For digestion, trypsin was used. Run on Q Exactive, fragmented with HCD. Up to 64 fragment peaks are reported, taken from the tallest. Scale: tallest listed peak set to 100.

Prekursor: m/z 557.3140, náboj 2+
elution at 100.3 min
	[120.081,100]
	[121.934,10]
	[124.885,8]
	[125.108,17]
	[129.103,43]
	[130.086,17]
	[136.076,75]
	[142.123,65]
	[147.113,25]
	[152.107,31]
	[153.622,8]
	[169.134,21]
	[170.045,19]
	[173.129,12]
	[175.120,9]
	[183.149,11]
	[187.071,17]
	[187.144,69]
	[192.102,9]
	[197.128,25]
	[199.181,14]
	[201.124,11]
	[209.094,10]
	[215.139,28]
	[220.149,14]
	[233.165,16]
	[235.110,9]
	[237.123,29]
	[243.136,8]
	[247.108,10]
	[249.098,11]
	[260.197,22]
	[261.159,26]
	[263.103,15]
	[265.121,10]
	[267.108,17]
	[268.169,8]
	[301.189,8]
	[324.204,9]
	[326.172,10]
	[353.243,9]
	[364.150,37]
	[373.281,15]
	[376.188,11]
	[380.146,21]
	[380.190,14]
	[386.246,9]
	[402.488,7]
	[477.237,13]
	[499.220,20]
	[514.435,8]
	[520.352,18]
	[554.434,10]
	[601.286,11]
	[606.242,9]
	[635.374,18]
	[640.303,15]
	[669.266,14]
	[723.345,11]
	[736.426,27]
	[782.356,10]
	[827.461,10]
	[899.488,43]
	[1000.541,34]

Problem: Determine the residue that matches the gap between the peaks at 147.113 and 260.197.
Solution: It works out to 113.084, which fits leucine or isoleucine (L/I) (residue mass 113.084).

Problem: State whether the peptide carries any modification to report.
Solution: Modifications to report: none.

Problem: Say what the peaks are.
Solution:
147.11 → y1 +K
260.20 → y2 +I
373.28 → y3 +L
520.35 → y4 +F
635.37 → y5 +D
736.43 → y6 +T
899.49 → y7 +Y
1000.54 → y8 +T
215.14 → b2 +LT
129.10 → y1-H2O
130.09 → y1-NH3
197.13 → b2-H2O
187.14 → a2
233.17 → int. FL-CO
235.11 → int. DF-CO
237.12 → int. TY-CO
247.11 → int. TY-H2O
261.16 → int. FL
263.10 → int. DF
265.12 → int. TY
364.15 → int. TDF
376.19 → int. DFL
380.15 → int. YTD
477.24 → int. TDFL
120.08 → imm(F)
136.08 → imm(Y)

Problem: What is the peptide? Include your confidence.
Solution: LTYTDFLIK - 99%

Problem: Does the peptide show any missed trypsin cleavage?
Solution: No.